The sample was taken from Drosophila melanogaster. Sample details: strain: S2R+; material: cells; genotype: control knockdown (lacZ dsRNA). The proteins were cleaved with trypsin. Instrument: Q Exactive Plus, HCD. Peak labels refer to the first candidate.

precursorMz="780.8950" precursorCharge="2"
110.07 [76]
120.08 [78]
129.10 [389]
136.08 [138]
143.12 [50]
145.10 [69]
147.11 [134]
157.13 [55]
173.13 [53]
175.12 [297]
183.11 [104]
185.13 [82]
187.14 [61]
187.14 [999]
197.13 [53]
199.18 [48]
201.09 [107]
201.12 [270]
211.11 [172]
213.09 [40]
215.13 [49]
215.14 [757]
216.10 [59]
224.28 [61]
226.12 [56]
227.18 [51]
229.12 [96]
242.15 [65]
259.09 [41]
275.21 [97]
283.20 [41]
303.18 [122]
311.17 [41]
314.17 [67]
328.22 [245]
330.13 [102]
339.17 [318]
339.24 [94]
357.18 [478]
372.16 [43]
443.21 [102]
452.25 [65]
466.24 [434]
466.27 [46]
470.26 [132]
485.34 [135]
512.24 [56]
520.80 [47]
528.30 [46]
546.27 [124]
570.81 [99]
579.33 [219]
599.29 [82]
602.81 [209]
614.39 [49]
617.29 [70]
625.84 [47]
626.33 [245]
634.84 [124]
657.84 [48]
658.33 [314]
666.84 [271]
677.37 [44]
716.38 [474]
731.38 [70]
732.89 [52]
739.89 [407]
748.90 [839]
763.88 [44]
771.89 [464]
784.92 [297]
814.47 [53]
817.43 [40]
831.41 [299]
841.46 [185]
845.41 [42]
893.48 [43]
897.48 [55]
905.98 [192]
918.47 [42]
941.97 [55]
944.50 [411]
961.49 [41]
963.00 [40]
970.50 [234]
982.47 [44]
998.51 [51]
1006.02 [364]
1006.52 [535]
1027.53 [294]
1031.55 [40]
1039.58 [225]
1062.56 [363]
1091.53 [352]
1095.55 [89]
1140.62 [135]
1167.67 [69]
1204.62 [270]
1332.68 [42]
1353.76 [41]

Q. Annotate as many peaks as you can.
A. y1 +R = 175.12 | y2 +Q = 303.18 | y3 +Y = 466.24 | y4 +I = 579.33 | y5 +H = 716.38 | y6 +D = 831.41 | y7 +L = 944.50 | y8 +M[Oxidation] = 1091.53 | y8^2 = 546.27 | y9 +L = 1204.62 | y9^2 = 602.81 | y10 +Q = 1332.68 | y10^2 = 666.84 | b2 +EV = 229.12 | b3 +Q = 357.18 | b4 +L = 470.26 | b5 +M[Oxidation] = 617.29 | b7 +LD = 845.41 | b8 +H = 982.47 | b9 +I = 1095.55 | y8-64 = 1027.53 | y9-64 = 1140.62 | y9-64^2 = 570.81 | y10-64^2 = 634.84 | y10-18^2 = 657.84 | y10-17^2 = 658.33 | b2-18 = 211.11 | b3-18 = 339.17 | b4-18 = 452.25 | b5-18 = 599.29 | b8-64 = 918.47 | b9-64 = 1031.55 | a2 = 201.12 | p-64^2 = 748.90 | p-18^2 = 771.89 | immonium H = 110.07 | immonium Y = 136.08

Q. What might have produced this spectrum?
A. {"EVQLM[Oxidation]LDHIYQR": "99%"}
Likely interfering peptide: TLLAEEISQADKPQAEEPLKK (3+), giving y1 = 147.11 | b2 = 215.14 | y2 = 275.21 | b3 = 328.22 | y4 = 485.34 | b5 = 528.30 | y5 = 614.39 | y7 = 814.47 | y9 = 1039.58 | y10 = 1167.67